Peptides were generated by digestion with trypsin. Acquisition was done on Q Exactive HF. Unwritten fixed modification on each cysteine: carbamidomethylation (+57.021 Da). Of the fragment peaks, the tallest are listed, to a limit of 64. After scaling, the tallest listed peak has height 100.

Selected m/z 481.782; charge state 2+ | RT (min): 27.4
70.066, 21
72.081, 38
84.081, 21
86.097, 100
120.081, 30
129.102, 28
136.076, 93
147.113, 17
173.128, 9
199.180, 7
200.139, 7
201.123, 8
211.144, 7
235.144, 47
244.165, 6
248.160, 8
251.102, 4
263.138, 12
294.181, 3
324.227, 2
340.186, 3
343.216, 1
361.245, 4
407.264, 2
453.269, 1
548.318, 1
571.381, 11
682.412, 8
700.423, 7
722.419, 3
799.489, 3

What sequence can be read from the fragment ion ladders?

The 2+ precursor at m/z 481.782 corresponds to a neutral mass of 961.549 Da.

We read the y series from the C-terminus, starting from water plus a proton (19.018):
y1 147.113: +128.095 = K
y2 248.160: +101.047 = T
y3 361.245: +113.085 = L/I
y5 571.381: +210.136 = perhaps L/I + P (order unknown)
y6 700.423: +129.042 = E
y7 799.489: +99.066 = V
What is left from the last y ion to MH+: 163.07 = Y

Combined: YVE[210.136]LTK. These steps give only the mass of each gap. Leu and Ile weigh the same, so both are written L.

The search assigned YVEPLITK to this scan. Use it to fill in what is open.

210.136: PL, 210.137 by calculation
Calculated mass 961.548 Da; observed 961.549 Da.

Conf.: 99%
Annotation: 70.066 [imm(P)] | 72.081 [imm(V)] | 84.081 [imm(K-NH3)] | 86.097 [imm(L/I)] | 129.102 [y1-H2O] | 136.076 [imm(Y)] | 147.113 [y1] | 211.144 [internal PL] | 235.144 [a2] | 248.160 [y2] | 263.138 [b2] | 324.227 [internal PLI] | 340.186 [internal EPL] | 361.245 [y3] | 453.269 [internal EPLI] | 571.381 [y5] | 682.412 [y6-H2O] | 700.423 [y6] | 799.489 [y7]